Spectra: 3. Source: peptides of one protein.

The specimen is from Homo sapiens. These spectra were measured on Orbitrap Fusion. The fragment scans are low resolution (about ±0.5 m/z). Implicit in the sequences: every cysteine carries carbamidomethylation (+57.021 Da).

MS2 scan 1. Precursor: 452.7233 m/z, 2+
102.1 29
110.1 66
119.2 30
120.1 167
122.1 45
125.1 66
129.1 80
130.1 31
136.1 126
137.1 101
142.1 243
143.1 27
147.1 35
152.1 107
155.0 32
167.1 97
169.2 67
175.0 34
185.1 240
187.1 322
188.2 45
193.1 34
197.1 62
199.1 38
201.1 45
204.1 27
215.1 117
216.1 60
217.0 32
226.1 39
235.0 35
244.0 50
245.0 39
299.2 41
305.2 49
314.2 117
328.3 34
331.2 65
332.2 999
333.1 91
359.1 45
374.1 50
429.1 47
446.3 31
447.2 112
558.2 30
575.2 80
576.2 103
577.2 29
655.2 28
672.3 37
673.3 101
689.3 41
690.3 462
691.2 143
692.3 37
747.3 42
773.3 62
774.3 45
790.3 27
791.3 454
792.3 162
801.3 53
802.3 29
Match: LTNEDFR(+10)
Probability correct: 0.99
What each peak is:
mz,ion
332.2,y2
690.3,y5
791.3,y6
187.1,a2
185.1,y1
120.1,F immonium
792.3,y6 isotope
691.2,y5 isotope
314.2,y2-H2O
215.1,b2
447.2,y3
576.2,y4
673.3,y5-NH3
167.1,y1-H2O
197.1,b2-H2O
773.3,y6-H2O
429.1,y3-H2O
672.3,y5-H2O
558.2,y4-H2O
577.2,y4 isotope

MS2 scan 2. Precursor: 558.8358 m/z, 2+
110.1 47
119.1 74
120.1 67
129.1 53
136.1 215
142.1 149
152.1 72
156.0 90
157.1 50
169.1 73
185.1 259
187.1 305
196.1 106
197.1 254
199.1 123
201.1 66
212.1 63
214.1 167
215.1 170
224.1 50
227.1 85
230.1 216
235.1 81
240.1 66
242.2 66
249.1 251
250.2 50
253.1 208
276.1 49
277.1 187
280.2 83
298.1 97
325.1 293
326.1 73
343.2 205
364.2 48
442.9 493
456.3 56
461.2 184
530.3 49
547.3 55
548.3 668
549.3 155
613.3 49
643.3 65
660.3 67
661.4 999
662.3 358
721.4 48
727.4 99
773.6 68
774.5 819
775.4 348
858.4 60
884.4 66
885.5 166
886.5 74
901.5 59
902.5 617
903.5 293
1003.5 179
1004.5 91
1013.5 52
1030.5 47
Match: LTQILSYLR(+10)
Probability correct: 0.99
What each peak is:
mz,ion
661.4,y5
774.5,y6
548.3,y4
902.5,y7
442.9,y7-H2O^2
662.3,y5 isotope
775.4,y6 isotope
187.1,a2
325.1,b3-H2O
903.5,y7 isotope
185.1,y1
197.1,b2-H2O
136.1,Y immonium
343.2,b3
461.2,y3
1003.5,y8
215.1,b2
885.5,y7-NH3
549.3,y4 isotope
298.1,y2
1004.5,y8 isotope
280.2,y2-H2O
886.5,y7-NH3 isotope
884.4,y7-H2O
643.3,y5-H2O
456.3,b4
530.3,y4-H2O

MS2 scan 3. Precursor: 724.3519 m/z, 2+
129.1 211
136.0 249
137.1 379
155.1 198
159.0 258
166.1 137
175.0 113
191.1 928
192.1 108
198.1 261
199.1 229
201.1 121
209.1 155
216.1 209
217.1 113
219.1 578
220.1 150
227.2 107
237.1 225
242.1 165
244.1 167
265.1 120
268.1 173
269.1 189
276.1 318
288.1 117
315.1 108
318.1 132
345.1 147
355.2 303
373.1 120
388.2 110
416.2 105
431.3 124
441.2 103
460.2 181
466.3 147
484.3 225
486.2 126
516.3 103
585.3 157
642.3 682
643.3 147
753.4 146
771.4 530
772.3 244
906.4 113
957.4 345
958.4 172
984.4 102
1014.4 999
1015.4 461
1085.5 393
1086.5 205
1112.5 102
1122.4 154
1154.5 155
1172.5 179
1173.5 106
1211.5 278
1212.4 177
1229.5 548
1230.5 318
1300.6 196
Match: FAGSAGWEGTESLK(+8)
Probability correct: 0.99
What each peak is:
mz,ion
1014.4,y9
191.1,a2
642.3,y6
219.1,b2
1229.5,y12
771.4,y7
1015.4,y9 isotope
1085.5,y10
137.1,y1-H2O
957.4,y8
276.1,b3
1230.5,y12 isotope
355.2,y3
1211.5,y12-H2O
159.0,W immonium
772.3,y7 isotope
484.3,y4
1086.5,y10 isotope
155.1,y1
1300.6,y13
1172.5,y11
1212.4,y12-H2O isotope
268.1,y2
958.4,y8 isotope
585.3,y5
345.1,b4-H2O
643.3,y6 isotope
753.4,y7-H2O
201.1,b2-H2O
1173.5,y11 isotope
416.2,b5-H2O

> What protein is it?
Protein Red (IK, Q13123).

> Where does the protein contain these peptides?
LTNEDFR (31-37), LTQILSYLR (282-290), FAGSAGWEGTESLK (414-427).

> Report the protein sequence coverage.
The covered part amounts to 30 of 557 residues (5%).